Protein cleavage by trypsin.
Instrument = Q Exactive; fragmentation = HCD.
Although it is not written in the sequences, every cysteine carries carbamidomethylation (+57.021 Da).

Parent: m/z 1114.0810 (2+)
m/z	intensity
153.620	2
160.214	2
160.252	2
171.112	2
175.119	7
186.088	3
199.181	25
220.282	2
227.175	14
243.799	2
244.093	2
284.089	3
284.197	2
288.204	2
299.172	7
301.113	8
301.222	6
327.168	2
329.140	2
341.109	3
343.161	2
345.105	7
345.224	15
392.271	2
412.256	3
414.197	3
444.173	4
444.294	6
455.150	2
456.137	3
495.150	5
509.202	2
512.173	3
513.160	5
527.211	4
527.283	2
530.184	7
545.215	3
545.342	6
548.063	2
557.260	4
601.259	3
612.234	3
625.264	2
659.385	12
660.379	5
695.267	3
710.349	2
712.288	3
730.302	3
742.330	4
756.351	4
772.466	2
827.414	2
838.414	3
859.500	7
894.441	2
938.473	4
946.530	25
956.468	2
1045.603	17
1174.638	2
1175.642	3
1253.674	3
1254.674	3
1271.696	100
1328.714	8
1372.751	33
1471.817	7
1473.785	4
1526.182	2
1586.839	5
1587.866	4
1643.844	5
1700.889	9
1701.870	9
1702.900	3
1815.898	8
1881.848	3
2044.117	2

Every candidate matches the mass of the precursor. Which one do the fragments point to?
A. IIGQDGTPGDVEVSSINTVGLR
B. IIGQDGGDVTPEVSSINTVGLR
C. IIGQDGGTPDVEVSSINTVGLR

B
Totals of matched b and y ions: 18 for A, 24 for B and 19 for C.

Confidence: high, 99%
Explained peaks: [(175.119, "y1 +R"), (288.204, "y2 +L"), (345.224, "y3 +G"), (444.294, "y4 +V"), (545.342, "y5 +T"), (659.385, "y6 +N"), (772.466, "y7 +I"), (859.500, "y8 +S"), (946.530, "y9 +S"), (1045.603, "y10 +V"), (1174.638, "y11 +E"), (1271.696, "y12 +P"), (1372.751, "y13 +T"), (1471.817, "y14 +V"), (1586.839, "y15 +D"), (1643.844, "y16 +G"), (1700.889, "y17 +G"), (1815.898, "y18 +D"), (227.175, "b2 +II"), (284.197, "b3 +G"), (412.256, "b4 +Q"), (527.283, "b5 +D"), (756.351, "b8 +GGD"), (956.468, "b10 +VT"), (1253.674, "y12-H2O"), (1254.674, "y12-NH3"), (199.181, "a2"), (171.112, "internal IG"), (186.088, "internal GQ"), (244.093, "internal QD"), (299.172, "internal IGQ"), (301.113, "internal GQD"), (345.105, "internal DGGD"), (414.197, "internal IGQD"), (1175.642, "y11 13C")]